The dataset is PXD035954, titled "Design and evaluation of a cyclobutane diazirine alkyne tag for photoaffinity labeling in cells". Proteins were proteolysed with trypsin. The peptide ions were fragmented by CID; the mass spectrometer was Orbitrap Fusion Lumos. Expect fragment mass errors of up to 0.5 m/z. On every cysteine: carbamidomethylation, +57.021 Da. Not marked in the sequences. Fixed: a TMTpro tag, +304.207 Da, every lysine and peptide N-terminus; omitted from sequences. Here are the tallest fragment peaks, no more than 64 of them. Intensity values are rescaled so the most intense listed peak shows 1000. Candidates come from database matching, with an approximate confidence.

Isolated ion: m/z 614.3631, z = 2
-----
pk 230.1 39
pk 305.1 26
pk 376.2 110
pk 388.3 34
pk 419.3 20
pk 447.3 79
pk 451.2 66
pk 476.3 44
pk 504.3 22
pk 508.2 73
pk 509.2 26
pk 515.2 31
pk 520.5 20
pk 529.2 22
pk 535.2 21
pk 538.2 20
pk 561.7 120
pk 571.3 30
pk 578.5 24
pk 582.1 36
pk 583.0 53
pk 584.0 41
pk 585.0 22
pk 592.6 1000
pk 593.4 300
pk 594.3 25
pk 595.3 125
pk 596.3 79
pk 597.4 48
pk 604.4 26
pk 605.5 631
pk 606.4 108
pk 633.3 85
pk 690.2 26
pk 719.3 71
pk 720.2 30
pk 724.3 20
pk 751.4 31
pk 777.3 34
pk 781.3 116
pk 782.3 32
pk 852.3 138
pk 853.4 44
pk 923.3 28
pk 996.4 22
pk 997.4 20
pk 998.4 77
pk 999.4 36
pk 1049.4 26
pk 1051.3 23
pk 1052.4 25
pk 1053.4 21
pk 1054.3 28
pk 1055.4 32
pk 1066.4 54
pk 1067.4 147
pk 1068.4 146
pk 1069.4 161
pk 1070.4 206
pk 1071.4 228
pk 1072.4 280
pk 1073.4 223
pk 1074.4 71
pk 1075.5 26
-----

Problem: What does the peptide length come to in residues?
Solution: Its length is 7 residues.

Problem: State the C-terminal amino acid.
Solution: Lysine, symbol K.

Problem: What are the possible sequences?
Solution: AAGEGSK
Estimated confidence: 0.99

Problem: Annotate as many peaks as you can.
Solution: y1 +K = 451.2, y2 +S = 538.2, y3 +G = 595.3, y5 +GE = 781.3, y6 +A = 852.3, b1 +A = 376.2, b2 +A = 447.3, b3 +G = 504.3, b4 +E = 633.3, b5 +G = 690.2, b6 +S = 777.3, a2 = 419.3, a3 = 476.3, parent-H2O++ = 605.5, y5 M+1 = 782.3, y6 M+1 = 853.4

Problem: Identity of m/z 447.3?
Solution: Ion: b2. m/z: 447.3. Corresponds to the first 2 residues (AA), charge 1+.

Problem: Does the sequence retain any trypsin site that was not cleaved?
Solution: The peptide contains none.